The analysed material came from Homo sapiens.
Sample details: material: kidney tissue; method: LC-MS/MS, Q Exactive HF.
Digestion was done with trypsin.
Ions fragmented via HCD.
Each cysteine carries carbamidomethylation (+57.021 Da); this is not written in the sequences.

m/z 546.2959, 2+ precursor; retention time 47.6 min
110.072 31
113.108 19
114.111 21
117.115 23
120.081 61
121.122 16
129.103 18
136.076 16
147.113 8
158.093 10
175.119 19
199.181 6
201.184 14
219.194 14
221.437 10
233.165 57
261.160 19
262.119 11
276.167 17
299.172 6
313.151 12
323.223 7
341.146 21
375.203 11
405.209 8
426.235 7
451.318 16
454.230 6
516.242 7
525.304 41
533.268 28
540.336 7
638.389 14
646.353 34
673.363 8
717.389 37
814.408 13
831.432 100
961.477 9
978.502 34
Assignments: 175.119 y1; 276.167 y2; 405.209 y3; 533.268 y4; 646.353 y5; 717.389 y6; 831.432 y7; 978.502 y8; 261.160 b2; 375.203 b3; 158.093 y1-17; 516.242 y4-17; 814.408 y7-17; 961.477 y8-17; 233.165 a2; 262.119 internal-FN; 299.172 internal-NAL; 120.081 immonium F
Possible sequences:
1. IFNALQETR	0.99
PTMs: none; Elemental formula: C48H78N14O15; Calculated mass: 1090.5771 Da; Mass error: +0.1 ppm; Bonds covered: 8 of 8; Protein: Sorting nexin-25 (SNX25, Q9H3E2)